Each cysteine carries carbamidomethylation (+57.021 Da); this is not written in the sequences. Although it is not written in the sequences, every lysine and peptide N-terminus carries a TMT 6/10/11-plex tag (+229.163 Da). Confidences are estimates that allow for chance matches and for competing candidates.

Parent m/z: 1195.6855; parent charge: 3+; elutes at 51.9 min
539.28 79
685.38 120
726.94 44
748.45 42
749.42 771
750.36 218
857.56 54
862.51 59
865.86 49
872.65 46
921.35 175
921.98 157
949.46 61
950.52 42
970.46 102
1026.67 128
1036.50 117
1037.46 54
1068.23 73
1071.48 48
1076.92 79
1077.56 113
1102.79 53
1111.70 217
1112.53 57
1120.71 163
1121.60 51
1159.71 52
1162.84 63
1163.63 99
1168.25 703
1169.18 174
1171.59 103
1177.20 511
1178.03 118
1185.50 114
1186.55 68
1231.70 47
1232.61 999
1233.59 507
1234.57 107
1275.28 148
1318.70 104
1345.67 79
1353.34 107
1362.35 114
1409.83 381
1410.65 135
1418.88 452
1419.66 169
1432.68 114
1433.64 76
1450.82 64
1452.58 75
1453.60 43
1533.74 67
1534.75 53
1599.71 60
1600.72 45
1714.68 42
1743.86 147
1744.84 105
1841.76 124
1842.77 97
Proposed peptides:
1) ALRDWVTNPGLFNQPLTSLPVSSIPIYK (confidence 0.99)
Modified residues: only the fixed ones
Chemical formula: C162[13C]8H268N38[15N]2O44
Calculated monoisotopic mass: 3584.0172 Da
Precursor error: +4.9 ppm
Matched intensity: 83%
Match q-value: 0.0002
Source protein: NGFI-A-binding protein 1 (NAB1, Q13506)
Location: 71-98
Species: Homo sapiens
Observed mass: 3584.035 Da
Residues whose order the peaks leave open: A1-D4, W5-V6, P9-L11, P15-L16, P20-V21, P25-I26, Y27-K28
Peak labels:
539.28 79 y2
685.38 120 b4
726.94 44 b11++
748.45 42 n/a
749.42 771 y4
750.36 218 y4 M+1
857.56 54 b13++
862.51 59 y5
865.86 49 n/a
872.65 46 y14++
921.35 175 b14++
921.98 157 n/a
949.46 61 y6
950.52 42 y6 M+1
970.46 102 b6
1026.67 128 b16++
1036.50 117 y7
1037.46 54 y7 M+1
1068.23 73 n/a
1071.48 48 b7
1076.92 79 n/a
1077.56 113 b17++
1102.79 53 n/a
1111.70 217 b18-H2O++
1112.53 57 n/a
1120.71 163 b18++
1121.60 51 n/a
1159.71 52 n/a
1162.84 63 n/a
1163.63 99 n/a
1168.25 703 b19-H2O++
1169.18 174 n/a
1171.59 103 n/a
1177.20 511 b19++
1178.03 118 n/a
1185.50 114 b8
1186.55 68 b8 M+1
1231.70 47 n/a
1232.61 999 y9
1233.59 507 y9 M+1
1234.57 107 n/a
1275.28 148 b21++
1318.70 104 b22++
1345.67 79 y10
1353.34 107 b23-H2O++
1362.35 114 b23++
1409.83 381 b24-H2O++
1410.65 135 n/a
1418.88 452 b24++
1419.66 169 n/a
1432.68 114 y11
1433.64 76 y11 M+1
1450.82 64 y24++
1452.58 75 b11
1453.60 43 b11 M+1
1533.74 67 y12
1534.75 53 y12 M+1
1599.71 60 b12
1600.72 45 b12 M+1
1714.68 42 n/a
1743.86 147 y14
1744.84 105 y14 M+1
1841.76 124 b14
1842.77 97 b14 M+1

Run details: Species of origin: Homo sapiens. Urea lysis, in-solution tryptic digestion, SepPAK cleanup, TMT10plex labelling, trimodal mixed-mode fractionation into 32 fractions; DDA multi-notch MS3 on Orbitrap Fusion Lumos, 1 h gradient per fraction. Sample conditions: material: cultured cells (cell lysate); medium: RPMI with 10% FBS. The digestion used trypsin. Which instrument and fragmentation? Orbitrap Fusion Lumos and CID. Fragment tolerance: 0.5 m/z.